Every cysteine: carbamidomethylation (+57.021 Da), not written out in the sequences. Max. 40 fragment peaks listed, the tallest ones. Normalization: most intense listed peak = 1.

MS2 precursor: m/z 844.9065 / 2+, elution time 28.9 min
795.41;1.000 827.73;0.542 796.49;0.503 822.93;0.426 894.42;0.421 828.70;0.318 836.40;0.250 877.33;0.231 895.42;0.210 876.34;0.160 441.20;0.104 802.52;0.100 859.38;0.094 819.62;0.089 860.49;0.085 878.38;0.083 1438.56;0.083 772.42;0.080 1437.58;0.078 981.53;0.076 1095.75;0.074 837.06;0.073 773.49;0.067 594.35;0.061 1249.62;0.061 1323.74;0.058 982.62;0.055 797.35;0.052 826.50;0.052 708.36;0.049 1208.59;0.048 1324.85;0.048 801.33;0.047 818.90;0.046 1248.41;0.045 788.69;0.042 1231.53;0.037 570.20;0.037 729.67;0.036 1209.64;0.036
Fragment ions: y3 (441.20) | y4 (570.20) | y8 (981.53) | y9 (1095.75) | y10 (1208.59) | y11 (1323.74) | y12 (1437.58) | b5 (594.35) | b6 (708.36) | b11 (1248.41) | b8-H2O (876.34) | b11-NH3 (1231.53) | y6 or b7 (795.41) | b8-NH3 or y7-NH3 (877.33) | y7 or b8 (894.42) | y8 isotope (982.62) | y10 isotope (1209.64) | y11 isotope (1324.85) | y12 isotope (1438.56)
Best hit: NHNDLNSVPQEPYR[Label:13C(6)]
Est. probability: 0.99
Theoretical neutral mass: 1687.8010 Da | Bonds covered: 7 of 13 | Measured neutral mass: 1687.798 Da | Residues whose order the peaks leave open: N1-H2, S7-Q10, P12-R14

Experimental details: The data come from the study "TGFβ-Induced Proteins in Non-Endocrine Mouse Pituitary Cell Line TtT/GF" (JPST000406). Sample from Mus musculus. The sample: strain: TtT/GF; material: cultured cells; silac mix: vehicle (light) and SB431542 TGFβ receptor I inhibitor (heavy); fraction: fraction 7. The digesting enzyme was trypsin. Spectrometer: LTQ Orbitrap. Fragment masses are of low resolution, good to about 0.5 m/z.